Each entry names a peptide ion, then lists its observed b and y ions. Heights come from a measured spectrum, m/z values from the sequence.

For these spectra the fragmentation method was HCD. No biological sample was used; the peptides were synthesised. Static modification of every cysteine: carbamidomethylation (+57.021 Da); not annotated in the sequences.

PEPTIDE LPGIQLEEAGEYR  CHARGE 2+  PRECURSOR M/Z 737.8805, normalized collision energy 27
175.119,0.025 "y(1)+"
211.144,0.050 "b(2)+"
268.166,0.136 "b(3)+"
338.182,0.124 "y(2)+"
381.250,0.110 "b(4)+"
467.225,0.007 "y(3)+"
509.308,0.105 "b(5)+"
524.246,0.061 "y(4)+"
547.759,0.010 "y(9)++"
595.283,0.086 "y(5)+"
604.301,0.006 "y(10)++"
622.392,0.032 "b(6)+"
632.812,0.010 "y(11)++"
681.338,1.000 "y(12)++"
724.326,0.104 "y(6)+"
751.435,0.033 "b(7)+"
853.369,0.175 "y(7)+"
880.477,0.025 "b(8)+"
951.515,0.018 "b(9)+"
966.453,0.237 "y(8)+"
1008.536,0.006 "b(10)+"
1094.511,0.311 "y(9)+"
1137.579,0.044 "b(11)+"
1207.595,0.034 "y(10)+"
1264.617,0.169 "y(11)+"
1361.670,0.023 "y(12)+"

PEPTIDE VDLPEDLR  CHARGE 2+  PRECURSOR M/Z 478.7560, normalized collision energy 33
175.119,0.155 "y(1)+"
215.103,0.325 "b(2)+"
288.203,0.490 "y(2)+"
315.166,0.423 "y(5)++"
371.708,0.035 "y(6)++"
403.230,0.072 "y(3)+"
532.273,0.123 "y(4)+"
629.325,1.000 "y(5)+"
742.409,0.206 "y(6)+"
857.436,0.195 "y(7)+"

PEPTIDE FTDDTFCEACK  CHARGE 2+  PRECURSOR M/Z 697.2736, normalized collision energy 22
147.113,0.132 "y(1)+"
249.123,0.629 "b(2)+"
307.143,0.192 "y(2)+"
364.150,0.120 "b(3)+"
378.181,0.171 "y(3)+"
479.177,0.211 "b(4)+"
507.223,0.148 "y(4)+"
573.216,0.058 "y(9)++"
580.225,0.169 "b(5)+"
623.739,0.186 "y(10)++"
667.254,0.395 "y(5)+"
727.293,0.075 "b(6)+"
814.322,0.409 "y(6)+"
887.324,0.030 "b(7)+"
915.370,0.275 "y(7)+"
1016.367,0.041 "b(8)+"
1030.397,0.245 "y(8)+"
1087.404,0.036 "b(9)+"
1145.424,1.000 "y(9)+"
1246.471,0.183 "y(10)+"

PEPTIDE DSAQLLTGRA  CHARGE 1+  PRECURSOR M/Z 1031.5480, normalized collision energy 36
203.066,0.151 "b(2)+"
246.156,0.046 "y(2)+"
274.103,0.230 "b(3)+"
303.178,0.137 "y(3)+"
402.162,0.899 "b(4)+"
404.225,0.115 "y(4)+"
515.246,0.579 "b(5)+"
517.309,0.085 "y(5)+"
628.330,0.094 "b(6)+"
630.393,0.061 "y(6)+"
758.452,0.046 "y(7)+"
829.489,0.055 "y(8)+"
916.521,1.000 "y(9)+"
942.500,0.172 "b(9)+"

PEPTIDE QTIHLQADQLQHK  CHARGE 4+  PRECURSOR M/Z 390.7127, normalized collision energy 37
147.113,0.492 "y(1)+"
284.172,1.000 "y(2)+"
297.174,0.085 "b(5)++"
361.203,0.279 "b(6)++"
412.230,0.232 "y(3)+"
480.257,0.045 "b(4)+"
484.251,0.036 "y(8)++"
525.314,0.333 "y(4)+"
593.341,0.457 "b(5)+"
609.323,0.036 "y(10)++"
653.373,0.106 "y(5)+"
768.400,0.120 "y(6)+"
839.437,0.095 "y(7)+"
907.463,0.025 "b(8)+"

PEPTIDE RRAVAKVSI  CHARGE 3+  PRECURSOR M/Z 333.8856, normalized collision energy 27
132.102,0.268 "y(1)+"
157.108,0.032 "b(2)++"
219.134,0.270 "y(2)+"
341.727,1.000 "b(6)++"
391.261,0.197 "b(7)++"
434.777,0.244 "b(8)++"
554.352,0.047 "b(5)+"
682.447,0.102 "b(6)+"

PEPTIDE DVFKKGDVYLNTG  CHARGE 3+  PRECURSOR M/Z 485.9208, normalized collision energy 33
177.087,1.000 "y(2)+"
215.103,0.920 "b(2)+"
291.130,0.015 "y(3)+"
338.195,0.027 "b(6)++"
362.171,0.083 "b(3)+"
395.708,0.136 "b(7)++"
445.243,0.111 "b(8)++"
490.266,0.042 "b(4)+"
526.774,0.244 "b(9)++"
567.277,0.017 "y(5)+"
583.316,0.112 "b(10)++"
618.361,0.050 "b(5)+"
640.338,0.175 "b(11)++"
675.382,0.232 "b(6)+"
790.409,0.114 "b(7)+"
889.478,0.091 "b(8)+"
1052.541,0.088 "b(9)+"
1165.625,0.024 "b(10)+"

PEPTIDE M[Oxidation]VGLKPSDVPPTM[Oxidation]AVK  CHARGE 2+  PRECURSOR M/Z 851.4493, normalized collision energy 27
147.113,0.273 "y(1)+"
246.181,0.117 "y(2)+"
247.111,0.170 "b(2)+"
304.133,0.363 "b(3)+"
317.218,0.103 "y(3)+"
417.217,0.338 "b(4)+"
545.312,0.156 "b(5)+"
643.345,0.094 "y(12)++"
759.407,0.500 "y(7)+"
777.932,0.067 "y(15)++"
844.423,0.170 "b(8)+"
858.475,0.252 "y(8)+"
943.492,0.388 "b(9)+"
1157.587,1.000 "y(11)+"
1285.682,0.121 "y(12)+"

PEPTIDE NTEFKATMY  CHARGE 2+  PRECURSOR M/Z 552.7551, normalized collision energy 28
182.081,1.000 "y(1)+"
216.098,0.360 "b(2)+"
313.122,0.134 "y(2)+"
345.140,0.088 "b(3)+"
492.209,0.039 "b(4)+"
613.301,0.113 "y(5)+"
691.341,0.070 "b(6)+"
760.370,0.384 "y(6)+"
792.389,0.219 "b(7)+"
889.412,0.412 "y(7)+"
923.429,0.191 "b(8)+"
990.460,0.056 "y(8)+"

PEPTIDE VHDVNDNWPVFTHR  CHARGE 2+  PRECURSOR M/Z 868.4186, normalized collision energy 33
175.119,0.389 "y(1)+"
237.135,1.000 "b(2)+"
312.178,0.135 "y(2)+"
352.162,0.952 "b(3)+"
413.226,0.268 "y(3)+"
451.230,0.187 "b(4)+"
560.294,0.133 "y(4)+"
565.273,0.124 "b(5)+"
659.362,0.095 "y(5)+"
680.300,0.127 "b(6)+"
756.415,0.706 "y(6)+"
794.343,0.148 "b(7)+"
818.884,0.345 "y(13)++"
942.494,0.228 "y(7)+"
980.422,0.112 "b(8)+"
1056.537,0.334 "y(8)+"
1171.564,0.213 "y(9)+"
1285.607,0.355 "y(10)+"
1384.676,0.394 "y(11)+"
1499.703,0.641 "y(12)+"

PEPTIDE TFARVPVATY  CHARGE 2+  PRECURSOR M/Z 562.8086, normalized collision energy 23
182.081,0.424 "y(1)+"
249.123,0.103 "b(2)+"
283.129,0.649 "y(2)+"
320.160,0.013 "b(3)+"
336.695,0.013 "b(6)++"
354.166,0.112 "y(3)+"
386.229,0.044 "b(7)++"
421.748,0.156 "b(8)++"
472.272,0.551 "b(9)++"
476.262,0.054 "b(4)+"
550.287,0.124 "y(5)+"
575.330,0.197 "b(5)+"
649.356,0.028 "y(6)+"
672.383,0.014 "b(6)+"
771.451,0.410 "b(7)+"
805.457,0.021 "y(7)+"
842.488,1.000 "b(8)+"
876.494,0.251 "y(8)+"
943.536,0.508 "b(9)+"

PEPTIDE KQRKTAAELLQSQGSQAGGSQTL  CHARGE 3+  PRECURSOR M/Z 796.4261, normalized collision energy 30
132.102,0.293 "y(1)+"
233.150,1.000 "y(2)+"
457.264,0.191 "b(8)++"
513.806,0.446 "b(9)++"
570.348,0.836 "b(10)++"
634.378,0.750 "b(11)++"
677.894,0.182 "b(12)++"
741.923,0.407 "b(13)++"
770.434,0.411 "b(14)++"
813.950,0.222 "b(15)++"
877.979,0.519 "b(16)++"
913.498,0.879 "b(17)++"
942.008,0.372 "b(18)++"
970.519,0.554 "b(19)++"
1014.035,0.482 "b(20)++"
1033.491,0.210 "y(11)+"
1078.064,0.679 "b(21)++"
1139.690,0.230 "b(10)+"

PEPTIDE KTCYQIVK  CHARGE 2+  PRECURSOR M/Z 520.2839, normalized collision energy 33
147.113,1.000 "y(1)+"
230.150,0.087 "b(2)+"
244.166,0.017 "y(4)++"
246.181,0.539 "y(2)+"
277.126,0.008 "b(4)++"
325.697,0.009 "y(5)++"
341.155,0.249 "b(5)++"
359.265,0.160 "y(3)+"
390.181,0.044 "b(3)+"
397.697,0.024 "b(6)++"
405.713,0.028 "y(6)++"
487.324,0.098 "y(4)+"
650.387,0.218 "y(5)+"
681.302,0.448 "b(5)+"
794.387,0.500 "b(6)+"
810.418,0.520 "y(6)+"
893.455,0.257 "b(7)+"
911.466,0.867 "y(7)+"